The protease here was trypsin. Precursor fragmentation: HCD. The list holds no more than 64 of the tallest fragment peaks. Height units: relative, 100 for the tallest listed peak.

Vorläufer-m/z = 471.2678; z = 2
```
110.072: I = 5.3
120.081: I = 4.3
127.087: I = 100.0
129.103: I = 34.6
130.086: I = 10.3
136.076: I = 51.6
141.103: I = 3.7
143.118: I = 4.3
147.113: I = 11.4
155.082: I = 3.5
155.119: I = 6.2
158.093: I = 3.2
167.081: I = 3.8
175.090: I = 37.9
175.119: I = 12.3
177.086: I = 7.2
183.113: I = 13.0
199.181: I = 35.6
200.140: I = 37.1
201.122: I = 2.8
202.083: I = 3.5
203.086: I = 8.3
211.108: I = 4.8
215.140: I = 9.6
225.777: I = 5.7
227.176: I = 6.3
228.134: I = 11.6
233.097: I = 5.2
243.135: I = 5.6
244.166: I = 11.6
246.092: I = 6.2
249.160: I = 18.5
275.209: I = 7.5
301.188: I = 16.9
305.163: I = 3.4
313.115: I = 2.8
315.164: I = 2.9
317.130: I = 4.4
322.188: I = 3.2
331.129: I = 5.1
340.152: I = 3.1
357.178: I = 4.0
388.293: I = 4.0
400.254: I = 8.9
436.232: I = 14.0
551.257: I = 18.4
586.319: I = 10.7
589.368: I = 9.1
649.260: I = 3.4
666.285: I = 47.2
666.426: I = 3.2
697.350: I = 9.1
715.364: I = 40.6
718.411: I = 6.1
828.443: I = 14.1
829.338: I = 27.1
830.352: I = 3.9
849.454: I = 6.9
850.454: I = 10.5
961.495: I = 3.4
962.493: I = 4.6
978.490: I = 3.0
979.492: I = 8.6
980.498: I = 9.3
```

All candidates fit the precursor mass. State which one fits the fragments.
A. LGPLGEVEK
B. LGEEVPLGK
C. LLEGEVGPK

C, namely LLEGEVGPK. b and y ions matched: 2 for A, 2 for B and 8 for C.

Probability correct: 99%
Marked peaks: 129.103 y1-H2O | 130.086 y1-NH3 | 147.113 y1 | 199.181 a2 | 227.176 b2 | 244.166 y2 | 301.188 y3 | 400.254 y4 | 586.319 y6 | 697.350 y7-H2O | 715.364 y7 | 828.443 y8
Probably co-isolated: AMNLEMESNLKK [z=3] - 203.086 b2 | 275.209 y2 | 317.130 b3 | 388.293 y3 | 589.368 y5 | 718.411 y6 | 849.454 y7 | 978.490 y8